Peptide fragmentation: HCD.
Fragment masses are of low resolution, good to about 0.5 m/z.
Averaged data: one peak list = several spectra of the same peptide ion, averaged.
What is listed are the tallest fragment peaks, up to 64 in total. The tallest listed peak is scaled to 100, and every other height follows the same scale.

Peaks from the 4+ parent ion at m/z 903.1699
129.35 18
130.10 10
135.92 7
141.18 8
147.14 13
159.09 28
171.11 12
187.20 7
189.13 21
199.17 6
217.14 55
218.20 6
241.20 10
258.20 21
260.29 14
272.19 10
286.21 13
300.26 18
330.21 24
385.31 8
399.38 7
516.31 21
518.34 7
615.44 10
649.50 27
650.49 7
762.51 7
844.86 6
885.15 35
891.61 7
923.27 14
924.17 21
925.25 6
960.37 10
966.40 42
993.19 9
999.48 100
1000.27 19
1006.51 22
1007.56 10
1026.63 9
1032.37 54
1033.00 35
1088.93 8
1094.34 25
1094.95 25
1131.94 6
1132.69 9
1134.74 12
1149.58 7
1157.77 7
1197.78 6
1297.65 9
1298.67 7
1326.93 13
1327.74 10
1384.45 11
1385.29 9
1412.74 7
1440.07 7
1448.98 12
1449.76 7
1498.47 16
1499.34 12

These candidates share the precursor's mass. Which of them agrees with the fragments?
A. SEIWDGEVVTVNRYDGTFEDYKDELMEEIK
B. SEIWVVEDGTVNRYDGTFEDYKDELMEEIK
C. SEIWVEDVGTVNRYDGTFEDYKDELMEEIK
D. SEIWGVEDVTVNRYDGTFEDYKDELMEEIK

Choose B, SEIWVVEDGTVNRYDGTFEDYKDELMEEIK. b and y ions matched to peaks: 19 for A, 28 for B, 24 for C and 19 for D.

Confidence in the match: 99%
Explained peaks:
- y1, 147.14
- y2, 260.29
- y4, 518.34
- y6, 762.51
- y7, 891.61
- y8, 1006.51
- y9, 1134.74
- y10, 1297.65
- y11, 1412.74
- y13 2+, 844.86
- y15 2+, 924.17
- y22 2+, 1326.93
- y22 3+, 885.15
- y23 2+, 1384.45
- y24 2+, 1448.98
- y24 3+, 966.40
- y25 2+, 1498.47
- y25 3+, 999.48
- y26 3+, 1032.37
- y27 3+, 1094.34
- b2, 217.14
- b3, 330.21
- b4, 516.31
- b5, 615.44
- y1-NH3, 130.10
- b2-H2O, 199.17
- b11-H2O, 1197.78
- a2, 189.13
- y5 or y10 2+, 649.50
- imm W, 159.09
- y8 isotope, 1007.56